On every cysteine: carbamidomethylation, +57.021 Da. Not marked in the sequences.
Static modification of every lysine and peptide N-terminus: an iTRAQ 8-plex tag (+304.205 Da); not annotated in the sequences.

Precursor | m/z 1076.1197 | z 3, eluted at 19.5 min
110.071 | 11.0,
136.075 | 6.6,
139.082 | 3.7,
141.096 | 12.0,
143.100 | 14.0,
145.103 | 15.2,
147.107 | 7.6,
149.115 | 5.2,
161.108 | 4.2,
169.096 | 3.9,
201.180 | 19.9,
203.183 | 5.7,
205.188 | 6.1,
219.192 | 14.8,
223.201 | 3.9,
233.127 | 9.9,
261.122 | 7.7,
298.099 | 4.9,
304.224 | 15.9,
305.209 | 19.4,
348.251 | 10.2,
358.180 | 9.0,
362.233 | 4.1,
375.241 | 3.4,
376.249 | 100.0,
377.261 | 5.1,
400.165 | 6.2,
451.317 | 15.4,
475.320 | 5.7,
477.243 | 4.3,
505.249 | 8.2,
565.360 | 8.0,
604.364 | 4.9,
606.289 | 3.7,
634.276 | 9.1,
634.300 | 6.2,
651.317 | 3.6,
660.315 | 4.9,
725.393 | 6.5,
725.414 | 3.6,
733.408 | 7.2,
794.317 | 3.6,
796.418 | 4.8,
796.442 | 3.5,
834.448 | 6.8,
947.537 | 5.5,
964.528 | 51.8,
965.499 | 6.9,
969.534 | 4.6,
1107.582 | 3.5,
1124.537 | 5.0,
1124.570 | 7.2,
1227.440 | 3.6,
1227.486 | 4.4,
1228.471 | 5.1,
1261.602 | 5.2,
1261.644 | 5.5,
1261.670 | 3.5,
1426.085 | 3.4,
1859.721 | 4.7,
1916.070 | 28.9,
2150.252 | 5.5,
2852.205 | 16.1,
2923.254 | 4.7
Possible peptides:
1. APPYFECTCGDTFDHCPAACNK 90%
Modified residues: only the fixed ones
Chemical formula: C124[13C]14H204N36[15N]2O43S4
Calculated mass: 3225.4238 Da
Intensity explained: 43%
Bond coverage: 9 of 21
Protein match: Bowman-Birk type proteinase inhibitor B-II (P01067)
Protein positions: 15-36
Species: Arachis hypogaea
Order taken from the database: P2-Y4, F5-D14, P17-A18
Peak annotations:
110.071 | 11.0 imm(H),
136.075 | 6.6 imm(Y),
139.082 | 3.7 ?,
141.096 | 12.0 ?,
143.100 | 14.0 ?,
145.103 | 15.2 ?,
147.107 | 7.6 ?,
149.115 | 5.2 ?,
161.108 | 4.2 ?,
169.096 | 3.9 ?,
201.180 | 19.9 ?,
203.183 | 5.7 ?,
205.188 | 6.1 ?,
219.192 | 14.8 ?,
223.201 | 3.9 ?,
233.127 | 9.9 ?,
261.122 | 7.7 ?,
298.099 | 4.9 ?,
304.224 | 15.9 ?,
305.209 | 19.4 tag ion,
348.251 | 10.2 a1+,
358.180 | 9.0 ?,
362.233 | 4.1 ?,
375.241 | 3.4 ?,
376.249 | 100.0 b1+,
377.261 | 5.1 ?,
400.165 | 6.2 internal CPAA,
451.317 | 15.4 y1+,
475.320 | 5.7 ?,
477.243 | 4.3 ?,
505.249 | 8.2 ?,
565.360 | 8.0 y2+,
604.364 | 4.9 ?,
606.289 | 3.7 ?,
634.276 | 9.1 ?,
634.300 | 6.2 ?,
651.317 | 3.6 ?,
660.315 | 4.9 ?,
725.393 | 6.5 y3+,
725.414 | 3.6 ?,
733.408 | 7.2 b4+,
794.317 | 3.6 internal PPYFEC,
796.418 | 4.8 y4+,
796.442 | 3.5 ?,
834.448 | 6.8 ?,
947.537 | 5.5 ?,
964.528 | 51.8 y6+,
965.499 | 6.9 ?,
969.534 | 4.6 ?,
1107.582 | 3.5 ?,
1124.537 | 5.0 y7+,
1124.570 | 7.2 ?,
1227.440 | 3.6 ?,
1227.486 | 4.4 ?,
1228.471 | 5.1 ?,
1261.602 | 5.2 y8+,
1261.644 | 5.5 ?,
1261.670 | 3.5 ?,
1426.085 | 3.4 y21++,
1859.721 | 4.7 ?,
1916.070 | 28.9 ?,
2150.252 | 5.5 ?,
2852.205 | 16.1 ?,
2923.254 | 4.7 ?

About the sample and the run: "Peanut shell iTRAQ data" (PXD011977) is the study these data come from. The sample is from Arachis hypogaea. Conditions of this sample: run type: fraction series; material: shell; extract: high-pH reversed-phase peptide fraction; itraq channels: mixed treatment conditions. Enzyme used for proteolysis: trypsin. Measured on TripleTOF 5600.